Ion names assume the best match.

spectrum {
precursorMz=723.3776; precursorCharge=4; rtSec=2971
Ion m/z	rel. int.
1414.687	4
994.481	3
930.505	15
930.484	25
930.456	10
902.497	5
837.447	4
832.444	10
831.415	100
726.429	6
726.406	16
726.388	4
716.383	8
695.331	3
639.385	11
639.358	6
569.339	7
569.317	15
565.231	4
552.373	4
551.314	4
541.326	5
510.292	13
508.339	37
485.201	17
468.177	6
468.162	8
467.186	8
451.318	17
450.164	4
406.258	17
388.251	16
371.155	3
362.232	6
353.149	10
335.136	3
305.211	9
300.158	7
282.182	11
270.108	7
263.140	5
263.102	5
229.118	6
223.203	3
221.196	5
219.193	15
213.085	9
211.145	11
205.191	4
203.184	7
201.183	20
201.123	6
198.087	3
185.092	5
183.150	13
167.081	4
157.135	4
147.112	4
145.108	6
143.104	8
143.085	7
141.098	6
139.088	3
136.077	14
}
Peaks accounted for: y(1)+ 451.318; y(2)+ 508.339; y(3)+ 639.385; y(4)+ 726.406; b(1)+ 406.258; b(2)+ 569.317; b(3)+ 716.383; b(4)+ 831.415; b(5)+ 930.484; b(10)+ 1414.687; y(5)-NH3+ 837.447; b(2)-H2O+ 551.314; a(2)+ 541.326; PI-CO internal 183.150; PD-CO internal 185.092; LD-CO internal 201.123; PI internal 211.145; PD internal 213.085; LD internal 229.118; FD internal 263.102; PDG internal 270.108; PIA internal 282.182; PDGT internal 371.155; PDGTN internal 485.201; PIALD internal 510.292; immonium Y 136.077; tag ion 305.211
Possible peptides:
  [iTRAQ8plex]-TYFDVPDGTNPIALDLQSMGK[iTRAQ8plex]	firm
PTMs: an iTRAQ 8-plex tag on the N-terminus and an iTRAQ 8-plex tag on K21
Chemical formula: C115[13C]14H204N30[15N]2O40S
Precursor mass error: -8.0 ppm
Cleavages seen: 10 of 20
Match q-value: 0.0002
Stretches of unproven order: P6-N10, P11-Q17

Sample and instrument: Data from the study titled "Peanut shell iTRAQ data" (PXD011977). Sample source (organism): Arachis hypogaea. Sample details: run type: fraction series; material: shell; extract: high-pH reversed-phase peptide fraction; itraq channels: mixed treatment conditions. The protease used was trypsin. Data acquired on TripleTOF 5600.